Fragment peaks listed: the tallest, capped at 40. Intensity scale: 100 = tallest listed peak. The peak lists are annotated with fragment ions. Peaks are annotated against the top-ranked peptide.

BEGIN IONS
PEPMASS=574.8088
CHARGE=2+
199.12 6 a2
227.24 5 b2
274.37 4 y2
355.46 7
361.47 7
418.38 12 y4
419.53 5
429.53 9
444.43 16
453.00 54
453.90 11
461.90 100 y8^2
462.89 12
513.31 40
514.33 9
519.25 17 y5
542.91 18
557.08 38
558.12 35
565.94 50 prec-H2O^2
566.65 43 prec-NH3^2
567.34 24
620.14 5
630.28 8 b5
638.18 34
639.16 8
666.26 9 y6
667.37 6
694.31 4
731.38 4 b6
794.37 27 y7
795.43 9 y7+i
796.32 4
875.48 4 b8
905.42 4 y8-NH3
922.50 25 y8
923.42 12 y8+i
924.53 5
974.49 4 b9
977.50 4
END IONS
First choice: LIQQM[+15.9949]TGSVR
Chance of being right: 99%
Could also be: none close
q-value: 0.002
Source protein: Malonyl CoA-acyl carrier protein transacylase (fabD, P73242)
Position in protein: 234-243
Species: Synechocystis sp.
Precursor neutral mass: 1147.603 Da

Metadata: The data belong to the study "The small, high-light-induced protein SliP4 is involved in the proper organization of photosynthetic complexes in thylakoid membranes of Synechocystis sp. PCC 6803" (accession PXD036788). Sample species: Synechocystis sp. PCC 6803. The peptides come from proteins digested with trypsin. Instrument of acquisition: LTQ Orbitrap Velos. Fragment m/z values are accurate only to about 0.5.